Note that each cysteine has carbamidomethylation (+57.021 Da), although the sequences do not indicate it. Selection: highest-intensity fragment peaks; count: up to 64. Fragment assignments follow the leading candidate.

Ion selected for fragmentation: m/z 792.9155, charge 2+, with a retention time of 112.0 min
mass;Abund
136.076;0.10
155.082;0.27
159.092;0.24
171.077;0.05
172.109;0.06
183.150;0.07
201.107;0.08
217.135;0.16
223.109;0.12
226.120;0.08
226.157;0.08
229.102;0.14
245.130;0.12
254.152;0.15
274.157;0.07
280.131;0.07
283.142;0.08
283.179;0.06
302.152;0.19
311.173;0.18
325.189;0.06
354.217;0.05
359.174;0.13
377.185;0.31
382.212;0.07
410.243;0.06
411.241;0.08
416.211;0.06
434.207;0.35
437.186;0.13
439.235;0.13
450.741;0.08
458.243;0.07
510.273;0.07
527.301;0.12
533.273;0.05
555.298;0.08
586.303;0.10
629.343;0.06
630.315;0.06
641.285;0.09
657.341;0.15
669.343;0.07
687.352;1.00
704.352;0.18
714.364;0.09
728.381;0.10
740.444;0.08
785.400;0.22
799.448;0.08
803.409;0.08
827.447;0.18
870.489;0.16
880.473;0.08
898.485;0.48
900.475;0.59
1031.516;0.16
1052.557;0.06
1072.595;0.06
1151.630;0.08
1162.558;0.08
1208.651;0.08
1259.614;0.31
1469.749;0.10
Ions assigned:
m/z 280.13: y3
m/z 377.19: y4
m/z 434.21: y5
m/z 533.27: y6
m/z 687.35: y8
m/z 226.12: b3
m/z 325.19: b4
m/z 382.21: b5
m/z 439.24: b6
m/z 510.27: b7
m/z 657.34: b8
m/z 728.38: b9
m/z 785.40: b10
m/z 898.49: b11
m/z 1052.56: b13
m/z 1151.63: b14
m/z 1208.65: b15
m/z 359.17: y4-H2O
m/z 880.47: b11-H2O
m/z 354.22: a5
m/z 411.24: a6
m/z 629.34: a8
m/z 870.49: a11
m/z 254.15: internal PGV
m/z 302.15: internal GPF
m/z 311.17: internal PGVG
m/z 555.30: internal PGVGPF
Matches: {"APGVGGAFAGIPGVGPFGG": "near certain, 99%"}
Elemental formula: C74H109N19O20; Calculated monoisotopic mass: 1583.8096 Da; Precursor mass error: +4.3 ppm; Share of listed intensity explained: 50%; From protein: Elastin (ELN, P15502); Order taken from the database: A1-G3, P12-G13, F17-G19

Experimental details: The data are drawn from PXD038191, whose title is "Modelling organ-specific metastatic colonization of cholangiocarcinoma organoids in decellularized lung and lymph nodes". The sample was taken from Homo sapiens. Recorded for this sample: material: decellularized lung tissue. The digestion used trypsin. Note that the data were acquired on Orbitrap Fusion Lumos with HCD fragmentation.